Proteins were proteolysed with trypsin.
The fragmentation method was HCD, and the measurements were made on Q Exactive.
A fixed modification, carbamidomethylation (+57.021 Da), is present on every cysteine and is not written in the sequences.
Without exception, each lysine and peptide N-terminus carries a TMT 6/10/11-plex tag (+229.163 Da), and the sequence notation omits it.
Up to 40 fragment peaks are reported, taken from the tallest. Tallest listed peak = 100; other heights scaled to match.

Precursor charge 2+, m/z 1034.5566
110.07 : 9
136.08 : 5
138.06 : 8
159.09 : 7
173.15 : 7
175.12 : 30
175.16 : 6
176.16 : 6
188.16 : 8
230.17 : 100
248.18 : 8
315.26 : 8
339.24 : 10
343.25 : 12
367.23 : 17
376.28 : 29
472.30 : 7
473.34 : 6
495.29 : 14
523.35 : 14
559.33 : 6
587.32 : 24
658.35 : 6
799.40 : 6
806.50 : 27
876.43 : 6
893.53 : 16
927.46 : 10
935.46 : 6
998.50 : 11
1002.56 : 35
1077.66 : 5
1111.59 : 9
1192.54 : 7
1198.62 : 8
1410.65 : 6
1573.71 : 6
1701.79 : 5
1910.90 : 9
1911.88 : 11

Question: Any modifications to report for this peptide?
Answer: Yes, the peptide carries oxidation on M4.

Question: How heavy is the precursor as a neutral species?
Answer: 2067.099 Da, which is the difference m/z − 1.00728 multiplied by 2.

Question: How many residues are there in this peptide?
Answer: It contains 14 residues.

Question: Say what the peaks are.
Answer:
  376.28 y_1 +K
  523.35 y_2 +F
  806.50 y_5 +PSV
  893.53 y_6 +S
  1077.66 y_8 +AL
  343.25 b_1 +L
  472.30 b_2 +E
  587.32 b_3 +D
  799.40 b_5-CH4SO
  927.46 b_6-CH4SO
  998.50 b_7-CH4SO
  1111.59 b_8-CH4SO
  1198.62 b_9-CH4SO
  315.26 a_1
  559.33 a_3
  1002.56 parent-CH4SO++
  230.17 tag ion

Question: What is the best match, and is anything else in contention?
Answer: {"LEDM(+15.99)EQALSPSVFK": "99%"}